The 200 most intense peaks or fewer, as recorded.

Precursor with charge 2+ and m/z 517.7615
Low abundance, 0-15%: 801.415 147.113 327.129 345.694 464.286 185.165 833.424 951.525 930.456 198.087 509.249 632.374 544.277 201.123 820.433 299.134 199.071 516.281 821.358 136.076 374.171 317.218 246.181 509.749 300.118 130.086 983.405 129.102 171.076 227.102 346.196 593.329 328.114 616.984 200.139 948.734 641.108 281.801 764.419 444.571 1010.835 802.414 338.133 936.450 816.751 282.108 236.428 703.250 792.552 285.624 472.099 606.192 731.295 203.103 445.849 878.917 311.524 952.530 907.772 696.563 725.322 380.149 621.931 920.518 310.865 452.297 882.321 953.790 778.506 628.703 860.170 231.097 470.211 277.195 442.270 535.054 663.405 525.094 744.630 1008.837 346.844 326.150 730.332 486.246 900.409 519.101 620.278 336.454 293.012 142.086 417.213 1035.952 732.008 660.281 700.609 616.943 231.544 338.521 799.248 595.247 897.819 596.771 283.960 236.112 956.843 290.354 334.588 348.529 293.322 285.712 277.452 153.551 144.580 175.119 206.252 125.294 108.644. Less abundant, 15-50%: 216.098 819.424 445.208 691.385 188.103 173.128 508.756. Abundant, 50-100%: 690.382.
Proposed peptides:
#1 NTEPEFAVK (0.99)
PTMs: none; Intensity explained: 50%; Organism: Chlamydomonas reinhardtii; Order not shown by the fragments: N1-T2
Ion assignments: y1-18 (129.102), y1-17 (130.086), y1 (147.113), a2 (188.103), b2-18 (198.087), b2-17 (199.071), int TE-28 (203.103), b2 (216.098), int EP (227.102), int TE (231.097), y2 (246.181), y3 (317.218), b3-18 (327.129), b3-17 (328.114), y6^2 (345.694), y6^2 M+1 (346.196), int PEF (374.171), int PEFA (445.208), y4 (464.286), prec-18^2 (508.756), prec-17^2 (509.249), prec-17^2 M+1 (509.749), int PEFAV (544.277), y5 (593.329), y6 (690.382), y6 M+1 (691.385), y7-18 (801.415), y7-18 M+1 (802.414), y7 (819.424), y7 M+1 (820.433)

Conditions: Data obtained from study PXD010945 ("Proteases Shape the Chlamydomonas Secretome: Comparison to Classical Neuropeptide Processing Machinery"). Derived from Chlamydomonas reinhardtii. Soluble secretome of mating Chlamydomonas reinhardtii gametes (plus and minus mixed) was analysed to find proteases and cleaved extracellular matrix proteins such as pherophorins. Proteins were fractionated by SDS-PAGE gel slices and identified by LC-MS/MS. Runs are replicate secretome preparations without a comparison between conditions. Conditions of this sample: material: soluble secretome of mating gametes; extract: SDS-PAGE gel slice, tryptic digest. Protease used: trypsin. Spectra were acquired on Orbitrap Fusion.